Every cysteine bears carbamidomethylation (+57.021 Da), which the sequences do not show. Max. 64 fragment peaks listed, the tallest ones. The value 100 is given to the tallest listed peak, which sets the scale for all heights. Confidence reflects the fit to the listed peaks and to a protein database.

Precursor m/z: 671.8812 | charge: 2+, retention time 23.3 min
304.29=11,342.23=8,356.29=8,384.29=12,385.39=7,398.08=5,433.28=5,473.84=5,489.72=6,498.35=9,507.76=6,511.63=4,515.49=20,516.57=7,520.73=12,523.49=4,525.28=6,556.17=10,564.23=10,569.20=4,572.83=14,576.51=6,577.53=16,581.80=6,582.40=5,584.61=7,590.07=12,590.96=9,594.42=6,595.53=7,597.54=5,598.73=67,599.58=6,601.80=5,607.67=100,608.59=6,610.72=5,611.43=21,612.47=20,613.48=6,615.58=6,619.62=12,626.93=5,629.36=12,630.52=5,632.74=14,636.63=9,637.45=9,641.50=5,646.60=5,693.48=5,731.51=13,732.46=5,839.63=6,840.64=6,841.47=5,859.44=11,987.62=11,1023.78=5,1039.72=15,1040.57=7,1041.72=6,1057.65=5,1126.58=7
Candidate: AKRQKVQAERE
Confidence: 0.99
Chemical formula: C55H99N21O18
Precursor error: +0.1 ppm
Share of listed intensity explained: 27%
Cleavages seen: 8 of 10
From protein: Heat shock protein homolog pss1 (pss1, O59838)
Residues: 657-667
Organism: Schizosaccharomyces pombe
Precursor neutral mass: 1341.748 Da
Order not fixed by the main ion series: K2-R3, V6-Q7
Fragment ions: 304.29 y2, 356.29 b3, 433.28 y3, 594.42 b5-H2O, 595.53 b5-NH3, 598.73 b10++, 636.63 y10++, 693.48 b6-H2O, 731.51 y6, 732.46 y6 isotope, 839.63 b7, 859.44 y7, 987.62 y8, 1039.72 b9, 1040.57 b9 isotope

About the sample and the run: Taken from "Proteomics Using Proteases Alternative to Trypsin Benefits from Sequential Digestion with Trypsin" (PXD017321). Organism(s): Schizosaccharomyces pombe OY26. Precursors were fragmented using CID; instrument: LTQ Orbitrap Elite. Expect fragment mass errors of up to 0.5 m/z.